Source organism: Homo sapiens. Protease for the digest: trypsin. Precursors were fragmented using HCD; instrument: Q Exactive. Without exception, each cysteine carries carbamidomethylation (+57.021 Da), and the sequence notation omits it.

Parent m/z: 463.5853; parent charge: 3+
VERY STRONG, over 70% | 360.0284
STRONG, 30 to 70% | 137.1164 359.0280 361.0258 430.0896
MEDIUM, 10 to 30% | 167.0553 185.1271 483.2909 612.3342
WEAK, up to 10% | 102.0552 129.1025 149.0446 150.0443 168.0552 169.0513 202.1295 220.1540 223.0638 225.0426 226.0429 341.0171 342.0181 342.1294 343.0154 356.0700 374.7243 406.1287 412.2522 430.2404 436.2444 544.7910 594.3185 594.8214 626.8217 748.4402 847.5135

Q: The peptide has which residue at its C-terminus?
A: Arginine, symbol R.

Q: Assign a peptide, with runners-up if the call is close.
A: K[Label:13C(6)15N(2)]M[Oxidation]EEVK[Label:13C(6)15N(2)]EANIR[Label:13C(6)15N(4)] (99%)

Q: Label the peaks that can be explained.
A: y(5) = 612.3342 | y(4) = 483.2909 | y(1) = 185.1271 | y(6) = 748.4402 | y(6)(2+) = 374.7243 | y(10)-64(2+) = 594.8214 | y(7) = 847.5135 | Imm-E = 102.0552 | y(3) = 412.2522 | b(2)-64 = 220.1540 | y(5)-18 = 594.3185 | y(10)(2+) = 626.8217 | y(9)-17(2+) = 544.7910

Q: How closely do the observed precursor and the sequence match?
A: The m/z calculates to 463.5853, so the error is +0.1 ppm.

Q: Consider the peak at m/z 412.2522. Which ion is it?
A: The signal at m/z 412.2522 is annotated y(3): the last 3 residues (NIR), charge 1+.

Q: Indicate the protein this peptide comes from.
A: Poly [ADP-ribose] polymerase 1 (PARP1, P09874), residues 442 to 452.

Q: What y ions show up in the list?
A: y1, y3, y4, y5, y6, y7 and y10.